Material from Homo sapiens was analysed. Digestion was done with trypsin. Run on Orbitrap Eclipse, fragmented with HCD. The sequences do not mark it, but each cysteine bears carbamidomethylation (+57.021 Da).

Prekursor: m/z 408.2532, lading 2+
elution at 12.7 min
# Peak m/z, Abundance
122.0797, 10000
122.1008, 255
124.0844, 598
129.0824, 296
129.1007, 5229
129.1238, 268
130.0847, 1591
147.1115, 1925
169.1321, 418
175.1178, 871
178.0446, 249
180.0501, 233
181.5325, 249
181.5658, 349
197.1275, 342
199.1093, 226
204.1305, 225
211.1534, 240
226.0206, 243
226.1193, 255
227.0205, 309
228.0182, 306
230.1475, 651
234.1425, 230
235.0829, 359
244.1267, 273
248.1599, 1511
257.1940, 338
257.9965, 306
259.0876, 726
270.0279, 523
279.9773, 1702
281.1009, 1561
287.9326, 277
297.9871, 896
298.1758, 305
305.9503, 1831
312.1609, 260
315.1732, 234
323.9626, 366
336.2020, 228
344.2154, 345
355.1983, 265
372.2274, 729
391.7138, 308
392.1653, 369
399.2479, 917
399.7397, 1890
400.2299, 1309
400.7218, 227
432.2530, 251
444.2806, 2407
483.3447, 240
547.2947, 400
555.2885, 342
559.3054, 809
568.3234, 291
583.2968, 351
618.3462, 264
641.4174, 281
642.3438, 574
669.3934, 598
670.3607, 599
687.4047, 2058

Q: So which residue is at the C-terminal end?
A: Lysine (K).

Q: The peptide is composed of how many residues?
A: A total of 7 residues.

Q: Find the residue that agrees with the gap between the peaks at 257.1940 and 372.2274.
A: The step is 115.0334; aspartate (D) has residue mass 115.0269 and matches it.

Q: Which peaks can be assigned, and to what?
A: 147.1115 is y(1); 248.1599 is y(2); 444.2806 is y(4); 559.3054 is y(5); 687.4047 is y(6); 257.1940 is b(2); 372.2274 is b(3); 669.3934 is b(6); 129.1007 is y(1)-H2O; 130.0847 is y(1)-NH3; 230.1475 is y(2)-H2O; 355.1983 is b(3)-NH3; 399.2479 is precursor-H2O++; 399.7397 is precursor-NH3++; 298.1758 is internal-PVT

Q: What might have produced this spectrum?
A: KKDPVTK (confident, 98%)

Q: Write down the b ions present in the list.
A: b2, b3 and b6.

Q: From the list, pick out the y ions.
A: y1, y2, y4, y5 and y6.